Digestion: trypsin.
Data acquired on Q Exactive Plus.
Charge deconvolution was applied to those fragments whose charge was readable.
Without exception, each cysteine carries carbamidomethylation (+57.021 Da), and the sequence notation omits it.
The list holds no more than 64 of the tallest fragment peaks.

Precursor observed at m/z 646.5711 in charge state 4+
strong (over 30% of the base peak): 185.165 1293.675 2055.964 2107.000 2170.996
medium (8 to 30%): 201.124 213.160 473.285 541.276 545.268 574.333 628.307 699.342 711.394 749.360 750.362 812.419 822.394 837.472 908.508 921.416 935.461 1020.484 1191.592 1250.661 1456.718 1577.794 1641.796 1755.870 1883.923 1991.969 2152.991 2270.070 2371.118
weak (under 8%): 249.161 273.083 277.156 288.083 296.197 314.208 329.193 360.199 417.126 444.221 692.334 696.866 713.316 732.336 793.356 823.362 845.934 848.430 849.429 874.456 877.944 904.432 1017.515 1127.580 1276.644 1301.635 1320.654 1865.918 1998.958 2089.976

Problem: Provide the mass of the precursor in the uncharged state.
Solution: Taking the proton mass 1.00728 off the m/z and then multiplying by 4 gives 2582.255 Da.

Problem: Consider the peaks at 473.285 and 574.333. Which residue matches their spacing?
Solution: The difference is 101.048, which corresponds to threonine (T), residue mass 101.048.

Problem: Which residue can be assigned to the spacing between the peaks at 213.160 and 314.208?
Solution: The gap amounts to 101.048; the matching residue is threonine (T) at residue mass 101.048.

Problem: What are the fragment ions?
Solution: 360.199 [y3], 473.285 [y4], 574.333 [y5], 711.394 [y6], 874.456 [y7], 1191.592 [y10], 1456.718 [y12], 1641.796 [y14], 877.944 [y15²⁺], 1883.923 [y16], 1998.958 [y17], 2055.964 [y18], 2170.996 [y19], 2270.070 [y20], 2371.118 [y21], 213.160 [b2], 314.208 [b3], 1301.635 [y11-H2O], 1577.794 [y14-CH4SO], 1865.918 [y16-H2O], 1991.969 [y18-CH4SO], 2107.000 [y19-CH4SO], 2152.991 [y19-H2O], 296.197 [b3-H2O], 185.165 [a2], 201.124 [VT internal], 288.083 [DGD internal], 417.126 [DGDE internal]

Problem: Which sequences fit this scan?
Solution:
* IVTVDGDEIGQHQGLM[+15.9949]YHTLGQR	99%

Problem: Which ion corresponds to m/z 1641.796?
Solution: m/z 1641.796 represents y14, namely the last 14 residues (GQHQGLMYHTLGQR), charge 1+.

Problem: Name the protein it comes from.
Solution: tRNA-specific 2-thiouridylase MnmA (mnmA, A0A0M9INZ5), residues 241 to 263.

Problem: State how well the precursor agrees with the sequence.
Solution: Calculated m/z: 646.5710; error: +0.2 ppm.

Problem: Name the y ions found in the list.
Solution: y3, y4, y5, y6, y7, y10, y12, y14, y15, y16, y17, y18, y19, y20 and y21.